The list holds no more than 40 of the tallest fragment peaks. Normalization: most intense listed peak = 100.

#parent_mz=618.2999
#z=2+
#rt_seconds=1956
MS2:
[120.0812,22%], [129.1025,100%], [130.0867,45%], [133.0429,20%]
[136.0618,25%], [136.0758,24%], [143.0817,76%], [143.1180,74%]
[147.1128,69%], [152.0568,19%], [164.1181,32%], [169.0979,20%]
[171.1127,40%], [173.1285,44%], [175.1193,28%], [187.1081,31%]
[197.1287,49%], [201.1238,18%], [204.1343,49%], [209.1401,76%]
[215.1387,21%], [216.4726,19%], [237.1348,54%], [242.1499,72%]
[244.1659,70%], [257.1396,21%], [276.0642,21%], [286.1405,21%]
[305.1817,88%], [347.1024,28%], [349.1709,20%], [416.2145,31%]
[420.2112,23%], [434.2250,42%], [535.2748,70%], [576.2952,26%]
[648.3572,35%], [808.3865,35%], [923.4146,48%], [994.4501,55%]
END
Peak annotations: y1-H2O at 129.1025, y1-NH3 at 130.0867, imm. C(cam) at 133.0429, b2 at 143.0817, internal AV-CO at 143.1180, y1 at 147.1128, internal AV at 171.1127, y2-NH3 at 187.1081, internal LT-H2O at 197.1287, y2 at 204.1343, internal LT at 215.1387, b3 at 242.1499, internal DC[Carbamidomethyl] at 276.0642, internal VAD at 286.1405, y3 at 305.1817, internal ADC[Carbamidomethyl] at 347.1024, y4-H2O at 416.2145, y4 at 434.2250, y5 at 535.2748, y6 at 648.3572, y7 at 808.3865, y8 at 923.4146, y9 at 994.4501
Matches:
* AAVADC[Carbamidomethyl]LTETGK, 0.99
Modified residues: carbamidomethylation on C6
Formula: C50H86N14O20S
Theoretical neutral mass: 1234.5864 Da
Protein's organism: Proteus mirabilis
Residues whose order the peaks leave open: none

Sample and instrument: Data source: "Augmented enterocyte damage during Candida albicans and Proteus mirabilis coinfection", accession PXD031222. Species listed for the study: Candida albicans and Proteus mirabilis HI4320. Sample details: strain: HI4320; medium: KBM cell culture medium; treatment: none (unconditioned medium); time: 5 h. Peptides were generated by digestion with trypsin. Run on Q Exactive HF.